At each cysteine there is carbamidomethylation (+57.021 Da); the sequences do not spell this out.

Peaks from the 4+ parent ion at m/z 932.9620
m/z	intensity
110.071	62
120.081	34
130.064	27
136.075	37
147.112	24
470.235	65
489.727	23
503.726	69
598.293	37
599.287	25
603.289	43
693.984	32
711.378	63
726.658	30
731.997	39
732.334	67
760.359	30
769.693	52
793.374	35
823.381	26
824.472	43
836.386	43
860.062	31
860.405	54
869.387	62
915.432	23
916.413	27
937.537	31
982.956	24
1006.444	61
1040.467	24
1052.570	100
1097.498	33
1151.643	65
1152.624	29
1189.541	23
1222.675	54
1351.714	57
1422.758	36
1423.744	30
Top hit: FRPSDEHHPEVKADGYVDNLAEAVDLLLQHADK 99%
Formula: C164H250N46O54 | Calculated monoisotopic mass: 3727.8231 Da | Explained intensity: 82% | Backbone bonds with an ion: 19 of 32 | Organism: Homo sapiens | Precursor neutral mass: 3727.819 Da | Residues whose order the peaks leave open: F1-D5, P9-D14, G15-V17, H30-D32
Explained peaks: 110.071 = immonium H; 120.081 = immonium F; 136.075 = immonium Y; 147.112 = y1; 470.235 = y4; 503.726 = b8^2; 598.293 = y5; 603.289 = b5; 693.984 = b18^3; 711.378 = y6; 731.997 = b19^3; 732.334 = b6; 769.693 = b20^3; 793.374 = b21^3; 823.381 = b14^2; 824.472 = y7; 836.386 = b22^3; 860.062 = b23^3; 869.387 = b7; 937.537 = y8; 982.956 = b17^2; 1006.444 = b8; 1040.467 = b18^2; 1052.570 = y9; 1097.498 = b19^2; 1151.643 = y10; 1189.541 = b21^2; 1222.675 = y11; 1351.714 = y12; 1422.758 = y13

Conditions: Sample source (organism): Homo sapiens. The sample: material: ejaculated spermatozoa. Protease: trypsin. Fragmented by HCD.